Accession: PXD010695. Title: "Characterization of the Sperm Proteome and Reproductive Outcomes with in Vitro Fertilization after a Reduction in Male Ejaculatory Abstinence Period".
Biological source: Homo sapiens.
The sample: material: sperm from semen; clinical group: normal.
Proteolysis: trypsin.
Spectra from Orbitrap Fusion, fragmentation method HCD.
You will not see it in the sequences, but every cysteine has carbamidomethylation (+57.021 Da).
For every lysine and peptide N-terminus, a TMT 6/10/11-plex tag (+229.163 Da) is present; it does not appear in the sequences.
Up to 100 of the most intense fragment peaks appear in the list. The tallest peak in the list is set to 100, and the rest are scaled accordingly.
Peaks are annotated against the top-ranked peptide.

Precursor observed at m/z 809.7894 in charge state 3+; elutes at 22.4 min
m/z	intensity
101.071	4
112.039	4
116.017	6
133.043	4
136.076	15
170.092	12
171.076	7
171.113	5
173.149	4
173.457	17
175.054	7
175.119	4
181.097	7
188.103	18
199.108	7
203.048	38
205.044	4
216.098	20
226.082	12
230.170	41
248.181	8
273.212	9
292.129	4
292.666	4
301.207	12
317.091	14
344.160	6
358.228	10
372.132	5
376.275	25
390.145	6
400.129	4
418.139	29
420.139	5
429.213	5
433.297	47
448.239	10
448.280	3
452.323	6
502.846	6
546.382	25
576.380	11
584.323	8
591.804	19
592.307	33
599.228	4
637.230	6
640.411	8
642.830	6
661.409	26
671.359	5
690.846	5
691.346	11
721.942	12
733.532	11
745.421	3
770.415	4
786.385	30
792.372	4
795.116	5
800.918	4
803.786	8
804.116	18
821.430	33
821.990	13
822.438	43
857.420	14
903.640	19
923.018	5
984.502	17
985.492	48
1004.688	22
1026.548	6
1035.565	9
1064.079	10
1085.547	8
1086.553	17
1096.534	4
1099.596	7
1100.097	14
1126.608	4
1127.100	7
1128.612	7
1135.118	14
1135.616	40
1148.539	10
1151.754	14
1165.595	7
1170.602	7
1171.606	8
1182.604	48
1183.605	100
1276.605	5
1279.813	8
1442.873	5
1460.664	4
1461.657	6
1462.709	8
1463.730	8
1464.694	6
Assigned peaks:
101.071  imm. Q
136.076  imm. Y
230.170  cleaved tag
273.212  a1
301.207  b1
358.228  b2
376.275  y1
452.323  y4(2+)
502.846  y5(2+)
576.380  y6(2+)
584.323  b4
640.411  y7(2+)
671.359  b5
721.942  y8(2+)
733.532  y2
786.385  b6
803.786  precursor-18(3+)
804.116  precursor-17(3+)
857.420  b7
903.640  y4
1004.688  y5
1026.548  b15(2+)
1035.565  y14(2+)
1064.079  y15(2+)
1148.539  b9
1151.754  y6
1276.605  b10
1279.813  y7
1442.873  y8
Peptide matches:
#1 AGPESDAQYQFTGIKK (99%)
Modified residues: only the fixed ones
Elemental formula: C101[13C]12H178N23[15N]3O32
Precursor mass error: +2.0 ppm
Share of listed intensity explained: 27%
Bond coverage: 13 of 15
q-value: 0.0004
Source protein: ATP synthase F(0) complex subunit k, mitochondrial (ATP5MK, Q96IX5)
Residues: 2-17
Stretches of unproven order: P3-E4, G13-I14